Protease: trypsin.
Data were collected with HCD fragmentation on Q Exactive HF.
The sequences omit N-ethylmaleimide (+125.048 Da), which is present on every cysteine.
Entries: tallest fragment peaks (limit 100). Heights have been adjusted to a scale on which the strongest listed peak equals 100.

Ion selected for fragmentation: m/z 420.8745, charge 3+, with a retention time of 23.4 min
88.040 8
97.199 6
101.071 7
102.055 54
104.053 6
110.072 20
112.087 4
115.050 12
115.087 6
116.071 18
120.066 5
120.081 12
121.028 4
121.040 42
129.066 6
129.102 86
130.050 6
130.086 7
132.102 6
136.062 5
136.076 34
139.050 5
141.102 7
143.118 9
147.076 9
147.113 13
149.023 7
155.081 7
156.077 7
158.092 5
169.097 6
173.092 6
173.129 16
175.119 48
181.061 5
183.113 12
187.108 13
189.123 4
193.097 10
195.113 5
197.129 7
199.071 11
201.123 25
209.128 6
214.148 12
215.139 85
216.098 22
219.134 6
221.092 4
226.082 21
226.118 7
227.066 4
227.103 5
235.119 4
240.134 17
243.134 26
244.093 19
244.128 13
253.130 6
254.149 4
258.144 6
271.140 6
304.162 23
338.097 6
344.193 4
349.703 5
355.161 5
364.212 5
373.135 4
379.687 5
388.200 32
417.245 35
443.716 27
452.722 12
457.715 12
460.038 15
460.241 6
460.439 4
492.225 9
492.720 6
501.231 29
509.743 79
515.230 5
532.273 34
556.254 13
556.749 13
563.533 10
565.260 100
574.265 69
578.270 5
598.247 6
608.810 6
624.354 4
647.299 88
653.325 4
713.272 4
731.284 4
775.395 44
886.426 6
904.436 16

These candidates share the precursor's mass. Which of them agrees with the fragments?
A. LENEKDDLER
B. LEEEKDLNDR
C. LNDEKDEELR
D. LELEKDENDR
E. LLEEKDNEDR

A. Matched b and y fragment ions: 13 for A, 4 for B, 4 for C, 4 for D and 2 for E.

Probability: 0.99
Identified fragments: 565.260: y9-18^2 | 647.299: y5 | 215.139: a2 | 509.743: y8^2 | 574.265: y9^2 | 102.055: E immonium | 175.119: y1 | 775.395: y6 | 417.245: y3 | 532.273: y4 | 388.200: y6^2 | 501.231: y8-17^2 | 443.716: y7-18^2 | 243.134: b2 | 304.162: y2 | 216.098: int. EN-28 | 226.082: int. EN-18 | 244.093: int. EN | 240.134: int. EK-18 | 904.436: y7 | 244.128: int. KD | 452.722: y7^2 | 88.040: D immonium | 209.128: y3^2 | 258.144: int. EK | 886.426: y7-18 | 158.092: y1-17 | 379.687: y6-17^2 | 112.087: R-17 immonium | 373.135: int. ENE